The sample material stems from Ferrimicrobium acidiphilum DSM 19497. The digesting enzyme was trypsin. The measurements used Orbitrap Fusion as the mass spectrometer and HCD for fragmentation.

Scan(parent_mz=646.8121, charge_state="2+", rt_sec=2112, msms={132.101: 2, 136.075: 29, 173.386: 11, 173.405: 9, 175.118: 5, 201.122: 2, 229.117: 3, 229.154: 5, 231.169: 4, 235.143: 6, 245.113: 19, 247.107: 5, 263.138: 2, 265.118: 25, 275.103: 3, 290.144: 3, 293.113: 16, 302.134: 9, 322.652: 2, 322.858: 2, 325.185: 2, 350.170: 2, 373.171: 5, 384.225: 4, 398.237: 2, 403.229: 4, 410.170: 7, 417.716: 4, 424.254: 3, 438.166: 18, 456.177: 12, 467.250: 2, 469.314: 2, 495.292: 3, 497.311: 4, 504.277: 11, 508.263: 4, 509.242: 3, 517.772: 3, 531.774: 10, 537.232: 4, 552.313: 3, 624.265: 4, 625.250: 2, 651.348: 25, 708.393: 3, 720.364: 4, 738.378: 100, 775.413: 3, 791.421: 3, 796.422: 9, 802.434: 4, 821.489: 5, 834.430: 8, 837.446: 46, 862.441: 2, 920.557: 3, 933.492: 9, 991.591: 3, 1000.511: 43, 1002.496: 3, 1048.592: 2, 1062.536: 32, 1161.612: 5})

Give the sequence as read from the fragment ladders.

The neutral mass of the precursor (m/z 646.8121, 2+) is 1291.610 Da.

The y-ion series, read from the C-terminus, with a start of 19.018 (water plus a proton):
y1 175.118: +156.100 = R
y2 290.144: +115.026 = D
y3 403.229: +113.085 = L/I
y4 504.277: +101.048 = T
y5 651.348: +147.071 = F
y6 738.378: +87.030 = S
y7 837.446: +99.068 = V
y8 1000.511: +163.065 = Y
How far from the last y ion to MH+? 292.11 = maybe E + Y; order not shown

b series | from N-terminus | start H+ (1.007):
b2 293.113: +292.106 = maybe E + Y; order not shown
b3 456.177: +163.064 = Y

These steps get as far as (292.106 Da)YVSFTLDR, leaving the gaps open. L is written for L/I.

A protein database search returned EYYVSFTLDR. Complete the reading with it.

292.106: EY, 292.106 by calculation
Peptide mass: 1291.608 Da (calculated).

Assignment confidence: almost certain, 99%
Ion assignments: immonium Y 136.075; y1 175.118; internal-LD-CO 201.122; internal-LD 229.117; internal-YV-CO 235.143; internal-YV 263.138; a2 265.118; b2-H2O 275.103; y2 290.144; b2 293.113; internal-YVS 350.170; y3 403.229; b3-H2O 438.166; b3 456.177; y4 504.277; b4-H2O 537.232; b5-H2O 624.265; y5 651.348; y6-H2O 720.364; y6 738.378; y7 837.446; y8 1000.511